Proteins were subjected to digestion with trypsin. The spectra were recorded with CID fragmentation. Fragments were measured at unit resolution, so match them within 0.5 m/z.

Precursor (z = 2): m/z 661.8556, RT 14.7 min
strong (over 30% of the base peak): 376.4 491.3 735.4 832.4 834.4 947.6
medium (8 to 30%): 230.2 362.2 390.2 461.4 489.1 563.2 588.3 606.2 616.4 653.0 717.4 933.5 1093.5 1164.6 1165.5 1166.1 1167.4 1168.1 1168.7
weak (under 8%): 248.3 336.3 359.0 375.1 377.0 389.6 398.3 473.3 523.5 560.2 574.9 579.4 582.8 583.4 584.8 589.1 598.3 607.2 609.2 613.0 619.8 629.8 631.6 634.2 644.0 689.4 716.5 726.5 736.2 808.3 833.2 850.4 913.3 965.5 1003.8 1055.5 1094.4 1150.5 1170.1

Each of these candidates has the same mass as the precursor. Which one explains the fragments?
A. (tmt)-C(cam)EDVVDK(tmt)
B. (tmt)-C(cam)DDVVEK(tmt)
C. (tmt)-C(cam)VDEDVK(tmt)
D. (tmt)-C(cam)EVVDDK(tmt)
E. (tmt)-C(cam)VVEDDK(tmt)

E

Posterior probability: 0.99
Peak annotations:
- 362.2: a1
- 376.4: y1
- 390.2: b1
- 461.4: a2
- 473.3: y2-H2O
- 489.1: b2
- 491.3: y2
- 588.3: b3 or y3-H2O
- 606.2: y3
- 607.2: y3 M+1
- 653.0: prec-H2O²⁺
- 689.4: a4
- 717.4: b4
- 735.4: y4
- 736.2: y4 M+1
- 832.4: b5
- 833.2: b5 M+1
- 834.4: y5
- 933.5: y6
- 947.6: b6